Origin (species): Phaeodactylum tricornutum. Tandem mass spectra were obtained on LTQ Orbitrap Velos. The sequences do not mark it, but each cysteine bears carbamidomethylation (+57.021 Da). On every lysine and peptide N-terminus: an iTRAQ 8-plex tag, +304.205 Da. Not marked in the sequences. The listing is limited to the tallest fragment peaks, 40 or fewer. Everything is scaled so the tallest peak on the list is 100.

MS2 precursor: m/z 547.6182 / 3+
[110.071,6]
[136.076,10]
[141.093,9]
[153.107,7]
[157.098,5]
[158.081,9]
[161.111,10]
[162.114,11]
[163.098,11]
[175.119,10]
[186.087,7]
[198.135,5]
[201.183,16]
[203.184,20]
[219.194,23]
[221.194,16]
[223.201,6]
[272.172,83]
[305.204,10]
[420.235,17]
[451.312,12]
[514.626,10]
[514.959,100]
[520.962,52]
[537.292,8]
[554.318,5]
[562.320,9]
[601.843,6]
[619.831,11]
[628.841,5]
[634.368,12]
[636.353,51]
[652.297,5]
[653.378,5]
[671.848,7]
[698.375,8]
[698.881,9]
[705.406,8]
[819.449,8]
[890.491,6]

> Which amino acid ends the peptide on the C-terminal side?
Arginine [R].

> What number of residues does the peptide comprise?
Its length is 12 residues.

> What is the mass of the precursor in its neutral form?
Multiplying (m/z − 1.00728) by 3 gives a neutral mass of 1639.833 Da.

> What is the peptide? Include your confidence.
DTIANAVGRS[+79.9663]PR
P(correct): 0.99

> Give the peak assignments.
m/z 157.098: internal VG
m/z 175.119: y1
m/z 186.087: internal AN
m/z 272.172: y2
m/z 420.235: b1
m/z 514.959: precursor-H3PO4³⁺
m/z 554.318: y5-H3PO4
m/z 562.320: y11-H3PO4²⁺
m/z 601.843: b9²⁺
m/z 634.368: b3
m/z 636.353: b10-H3PO4²⁺
m/z 652.297: y5
m/z 653.378: y6-H3PO4
m/z 705.406: b4
m/z 819.449: b5
m/z 890.491: b6

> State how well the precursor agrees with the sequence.
Against the calculated m/z of 547.6189, the error is -1.3 ppm.

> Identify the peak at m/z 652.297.
m/z 652.297 is labelled y5, which refers to the last 5 residues (GRSPR), charge 1+.

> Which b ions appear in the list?
b1, b3, b4, b5, b6 and b9.